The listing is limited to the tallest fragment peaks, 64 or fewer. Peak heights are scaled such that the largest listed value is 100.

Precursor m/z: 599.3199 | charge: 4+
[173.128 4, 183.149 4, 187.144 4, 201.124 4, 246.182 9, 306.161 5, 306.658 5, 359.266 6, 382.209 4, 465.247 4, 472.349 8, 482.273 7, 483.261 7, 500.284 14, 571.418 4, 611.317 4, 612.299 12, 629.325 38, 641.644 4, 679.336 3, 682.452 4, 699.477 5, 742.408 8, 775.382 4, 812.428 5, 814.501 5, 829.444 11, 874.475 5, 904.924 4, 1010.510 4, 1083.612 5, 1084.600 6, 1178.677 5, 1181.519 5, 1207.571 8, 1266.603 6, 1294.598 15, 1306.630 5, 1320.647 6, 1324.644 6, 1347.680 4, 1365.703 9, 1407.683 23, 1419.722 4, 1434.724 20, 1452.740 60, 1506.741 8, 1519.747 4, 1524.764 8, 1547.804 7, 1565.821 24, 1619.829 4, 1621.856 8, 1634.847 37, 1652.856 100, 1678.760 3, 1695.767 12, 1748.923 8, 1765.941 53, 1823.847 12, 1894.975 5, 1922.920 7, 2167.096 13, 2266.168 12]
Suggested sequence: KVGNTELSISNLQSADQVLLVK plus a calcium ion in place of two protons (+37.947 Da), site not determined
Certainty: 0.90
Source protein: T9SS sorting signal type C domain-containing protein (SAMN05444388_1341, A0A1M5WDX0); Species: Flavobacterium johnsoniae; Measured neutral mass: 2393.250 Da
What each peak is: 246.182 (y2), 359.266 (y3), 472.349 (y4), 571.418 (y5), 699.477 (y6), 1365.703 (y12), 1452.740 (y13), 1565.821 (y14), 1652.856 (y15), 1765.941 (y16), 1894.975 (y17), 2167.096 (y20), 2266.168 (y21), 500.284 (b5), 629.325 (b6), 742.408 (b7), 829.444 (b8), 1823.847 (b17), 1922.920 (b18), 682.452 (y6-NH3), 1434.724 (y13-H2O), 1547.804 (y14-H2O), 1634.847 (y15-H2O), 1748.923 (y16-NH3), 874.475 (y16-H2O^2+), 382.209 (b4-NH3), 482.273 (b5-H2O), 483.261 (b5-NH3), 611.317 (b6-H2O), 612.299 (b6-NH3), 306.161 (b6-H2O^2+), 1678.760 (b16-NH3), 173.128 (LS-CO internal), 201.124 (LS internal)

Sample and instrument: Organism(s): Flavobacterium johnsoniae. Recorded for this sample: strain: CJ1827 (streptomycin-resistant derivative of ATCC 17061); material: cell lysate; medium: Casitone Yeast Extract (CYE); extract: anti-GFP co-immunoprecipitation after DSSO cross-linking. Enzyme used for proteolysis: trypsin. The instrument used was Q Exactive Plus. Peaks come from MaxQuant's processed lists, in which most multiply charged fragments are given as 1+.